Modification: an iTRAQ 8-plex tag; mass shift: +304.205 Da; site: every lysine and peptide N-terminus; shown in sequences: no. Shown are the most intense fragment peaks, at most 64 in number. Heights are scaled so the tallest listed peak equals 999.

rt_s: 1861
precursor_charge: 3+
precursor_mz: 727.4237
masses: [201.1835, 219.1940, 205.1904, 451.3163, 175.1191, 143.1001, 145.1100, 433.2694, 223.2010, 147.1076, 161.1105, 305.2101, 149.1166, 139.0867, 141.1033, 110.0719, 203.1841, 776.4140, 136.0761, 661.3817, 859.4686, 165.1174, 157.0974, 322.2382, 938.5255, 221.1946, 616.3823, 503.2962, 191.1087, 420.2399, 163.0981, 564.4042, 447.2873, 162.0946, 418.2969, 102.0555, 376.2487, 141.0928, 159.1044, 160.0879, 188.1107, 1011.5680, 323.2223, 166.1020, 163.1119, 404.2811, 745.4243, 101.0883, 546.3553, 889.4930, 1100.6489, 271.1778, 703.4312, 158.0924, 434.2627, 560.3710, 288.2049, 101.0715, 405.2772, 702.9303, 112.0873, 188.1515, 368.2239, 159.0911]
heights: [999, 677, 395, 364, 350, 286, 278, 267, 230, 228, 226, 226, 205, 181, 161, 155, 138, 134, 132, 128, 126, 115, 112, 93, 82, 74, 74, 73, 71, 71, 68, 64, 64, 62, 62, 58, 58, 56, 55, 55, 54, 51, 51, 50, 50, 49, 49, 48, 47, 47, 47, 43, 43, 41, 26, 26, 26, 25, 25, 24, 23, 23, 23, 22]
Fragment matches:
175.1191 y1 +R
288.2049 y2 +L
503.2962 y4 +SQ
616.3823 y5 +L
745.4243 y6 +E
859.4686 y7 +N
702.9303 y9^2 +LK
433.2694 b1 +Q
546.3553 b2 +L
661.3817 b3 +D
776.4140 b4 +D
889.4930 b5 +L
158.0924 y1-NH3
271.1778 y2-NH3
938.5255 b11-NH3^2
405.2772 a1
101.0715 immonium Q
102.0555 immonium E
112.0873 immonium R-NH3
First choice: QLDDLKNELSQLR
Confidence: 99%
Mods: only the fixed ones
Precursor error: +3.2 ppm
Matched intensity: 20%
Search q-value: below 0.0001
Measured neutral mass: 2179.249 Da
Order not shown by the fragments: S10-Q11

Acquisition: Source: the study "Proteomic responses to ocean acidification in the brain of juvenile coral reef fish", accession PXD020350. The material is from Acanthochromis polyacanthus. Protease for the digest: trypsin. Acquisition was done on Q Exactive HF.